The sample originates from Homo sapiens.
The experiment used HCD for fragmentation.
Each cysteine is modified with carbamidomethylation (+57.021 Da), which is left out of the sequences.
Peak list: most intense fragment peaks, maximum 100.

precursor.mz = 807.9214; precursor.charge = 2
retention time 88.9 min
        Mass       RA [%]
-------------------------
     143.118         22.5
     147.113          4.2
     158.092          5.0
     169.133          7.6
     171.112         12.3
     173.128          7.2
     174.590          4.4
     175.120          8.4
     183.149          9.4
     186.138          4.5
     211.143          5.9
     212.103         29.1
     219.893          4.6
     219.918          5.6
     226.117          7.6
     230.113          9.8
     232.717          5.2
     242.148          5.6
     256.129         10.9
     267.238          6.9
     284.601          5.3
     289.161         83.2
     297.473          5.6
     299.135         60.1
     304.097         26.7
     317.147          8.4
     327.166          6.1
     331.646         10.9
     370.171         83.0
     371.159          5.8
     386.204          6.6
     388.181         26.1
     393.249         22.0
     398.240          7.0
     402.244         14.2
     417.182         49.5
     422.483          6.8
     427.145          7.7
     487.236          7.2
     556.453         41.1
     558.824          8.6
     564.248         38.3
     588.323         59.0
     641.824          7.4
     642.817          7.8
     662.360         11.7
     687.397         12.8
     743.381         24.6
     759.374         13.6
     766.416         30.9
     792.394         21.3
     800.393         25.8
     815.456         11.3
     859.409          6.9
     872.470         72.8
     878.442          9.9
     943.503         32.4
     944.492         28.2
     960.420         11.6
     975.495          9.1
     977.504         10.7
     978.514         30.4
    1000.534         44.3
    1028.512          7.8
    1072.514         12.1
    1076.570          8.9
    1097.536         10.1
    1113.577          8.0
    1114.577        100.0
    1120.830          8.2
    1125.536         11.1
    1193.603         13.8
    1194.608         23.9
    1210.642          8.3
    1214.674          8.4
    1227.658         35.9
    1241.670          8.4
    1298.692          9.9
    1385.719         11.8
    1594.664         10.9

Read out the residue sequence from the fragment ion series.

Precursor record: m/z 807.9214 | charge 2+ | neutral mass 1613.828 Da.

y ions read from the C-terminal end; the starting point is water plus a proton (19.018):
y1 175.120: +156.102 = R
y ion 289.161: +114.041 = tentatively N, or G + G
y ion 402.244: +113.083 = L/I
y ion 588.323: +186.079 = W
y ion 687.397: +99.074 = V
y ion 815.456: +128.059 = Q
y ion 872.470: +57.014 = G
y ion 1000.534: +128.064 = Q
y ion 1114.577: +114.043 = N
y ion 1227.658: +113.081 = L/I
y ion 1298.692: +71.034 = A
y ion 1385.719: +87.027 = S
MH+ minus the last y ion: 229.12 = maybe Q + T; order not shown

The b ions, taken from the N-terminus, build up from a proton (1.007):
b2 230.113: +229.106 = maybe Q + T; order not shown
b3 317.147: +87.034 = S
b4 388.181: +71.034 = A
b ion 743.381: +355.200 = unidentified residues
b ion 800.393: +57.012 = G

Combined: [gap 229.106]SALNQGQVWL[gap 114.041]R. These steps give only the mass of each gap. L is written for L/I.

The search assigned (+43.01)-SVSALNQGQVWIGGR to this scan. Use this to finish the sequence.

229.106: (+43.01)-SV, 229.106 by calculation
114.041: GG, 114.043 by calculation
The peptide's calculated mass is 1613.827 Da.

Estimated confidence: near certain
Assigned peaks:
143.118: int. IG-CO
158.092: y1-NH3
171.112: int. IG
175.120: y1
212.103: b2-H2O
230.113: b2
289.161: y3
299.135: b3-H2O
317.147: b3
370.171: b4-H2O
386.204: int. SALN
388.181: b4
402.244: y4
588.323: y5
687.397: y6
743.381: b7
800.393: b8
815.456: y7
872.470: y8
1000.534: y9
1097.536: y10-NH3
1114.577: y10
1210.642: y11-NH3
1227.658: y11
1298.692: y12
1385.719: y13